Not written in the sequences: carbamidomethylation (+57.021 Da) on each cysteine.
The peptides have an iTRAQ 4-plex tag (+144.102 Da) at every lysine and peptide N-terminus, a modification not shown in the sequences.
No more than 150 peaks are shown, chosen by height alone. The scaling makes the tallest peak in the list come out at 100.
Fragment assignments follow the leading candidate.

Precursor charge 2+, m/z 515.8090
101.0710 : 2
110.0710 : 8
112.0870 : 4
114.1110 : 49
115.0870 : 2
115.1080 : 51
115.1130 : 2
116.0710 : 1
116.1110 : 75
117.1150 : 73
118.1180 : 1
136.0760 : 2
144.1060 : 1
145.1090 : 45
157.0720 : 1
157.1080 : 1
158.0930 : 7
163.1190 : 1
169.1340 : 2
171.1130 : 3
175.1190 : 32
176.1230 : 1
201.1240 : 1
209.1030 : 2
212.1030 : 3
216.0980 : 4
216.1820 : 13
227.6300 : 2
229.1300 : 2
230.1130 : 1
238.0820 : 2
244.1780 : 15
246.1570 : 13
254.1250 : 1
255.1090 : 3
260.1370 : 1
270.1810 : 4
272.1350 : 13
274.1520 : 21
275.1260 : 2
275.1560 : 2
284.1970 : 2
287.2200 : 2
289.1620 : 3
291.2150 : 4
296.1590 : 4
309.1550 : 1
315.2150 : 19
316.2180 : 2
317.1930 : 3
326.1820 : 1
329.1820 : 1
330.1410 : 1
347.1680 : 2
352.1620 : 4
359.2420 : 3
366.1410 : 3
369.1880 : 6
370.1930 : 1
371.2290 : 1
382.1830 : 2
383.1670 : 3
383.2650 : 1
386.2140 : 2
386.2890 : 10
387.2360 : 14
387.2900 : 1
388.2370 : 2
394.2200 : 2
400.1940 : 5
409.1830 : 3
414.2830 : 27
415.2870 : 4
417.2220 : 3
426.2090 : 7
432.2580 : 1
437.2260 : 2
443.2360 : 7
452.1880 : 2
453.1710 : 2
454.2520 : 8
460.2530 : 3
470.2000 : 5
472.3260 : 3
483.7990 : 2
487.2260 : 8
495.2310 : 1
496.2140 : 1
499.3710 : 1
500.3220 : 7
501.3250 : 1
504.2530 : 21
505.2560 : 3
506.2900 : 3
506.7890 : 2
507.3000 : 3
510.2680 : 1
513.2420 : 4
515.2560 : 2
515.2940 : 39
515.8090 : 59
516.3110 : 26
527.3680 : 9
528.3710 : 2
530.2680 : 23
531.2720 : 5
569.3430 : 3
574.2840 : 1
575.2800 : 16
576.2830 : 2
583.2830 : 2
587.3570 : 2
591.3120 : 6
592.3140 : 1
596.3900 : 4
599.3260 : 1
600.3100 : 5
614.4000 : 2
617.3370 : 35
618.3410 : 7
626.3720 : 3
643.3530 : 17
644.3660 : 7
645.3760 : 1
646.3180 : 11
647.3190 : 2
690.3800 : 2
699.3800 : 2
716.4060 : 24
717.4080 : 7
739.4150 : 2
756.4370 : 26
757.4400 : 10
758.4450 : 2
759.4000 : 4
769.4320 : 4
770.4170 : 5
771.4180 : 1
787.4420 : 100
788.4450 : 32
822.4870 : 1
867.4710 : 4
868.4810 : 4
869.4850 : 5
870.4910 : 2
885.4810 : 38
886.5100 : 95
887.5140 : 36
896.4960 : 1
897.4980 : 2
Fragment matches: 175.1190 is y1, 289.1620 is y2, 417.2220 is y3, 504.2530 is y4, 617.3370 is y5, 716.4060 is y6, 787.4420 is y7, 244.1780 is b1, 315.2150 is b2, 414.2830 is b3, 527.3680 is b4, 614.4000 is b5, 157.1080 is y1-H2O, 158.0930 is y1-NH3, 272.1350 is y2-NH3, 400.1940 is y3-NH3, 487.2260 is y4-NH3, 599.3260 is y5-H2O, 600.3100 is y5-NH3, 699.3800 is y6-NH3, 769.4320 is y7-H2O, 770.4170 is y7-NH3, 596.3900 is b5-H2O, 216.1820 is a1, 287.2200 is a2, 386.2890 is a3, 499.3710 is a4, 507.3000 is p-NH3++, 515.8090 is p++, 171.1130 is internal-AV, 201.1240 is internal-LS, 216.0980 is internal-SQ, 284.1970 is internal-AVL, 329.1820 is internal-LSQ, 330.1410 is internal-SQN, 371.2290 is internal-AVLS, 101.0710 is immonium Q, 112.0870 is immonium R-NH3, 145.1090 is tag ion, 114.1110 is reporter, 115.1080 is reporter, 115.1130 is reporter, 116.1110 is reporter, 117.1150 is reporter, 118.1180 is reporter isotope, 176.1230 is y1 isotope, 316.2180 is b2 isotope, 387.2900 is a3 isotope, 415.2870 is b3 isotope, 505.2560 is y4 isotope, 516.3110 is p++ isotope, 528.3710 is b4 isotope, 618.3410 is y5 isotope, 717.4080 is y6 isotope, 771.4180 is y7-NH3 isotope, 788.4450 is y7 isotope
Candidates, best first:
1. VAVLSQNR	secure, 99%
Precursor mass error: -1.8 ppm; Bonds covered: 7 of 7; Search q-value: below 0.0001; Neutral mass: 1029.603 Da; Order not fixed by the main ion series: none

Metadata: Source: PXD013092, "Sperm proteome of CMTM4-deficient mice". Sample: Mus musculus. Sample details: material: sperm; itraq mix: Cmtm4 knockout and wild type. Cleavage enzyme: trypsin. Instrument of acquisition: Q Exactive.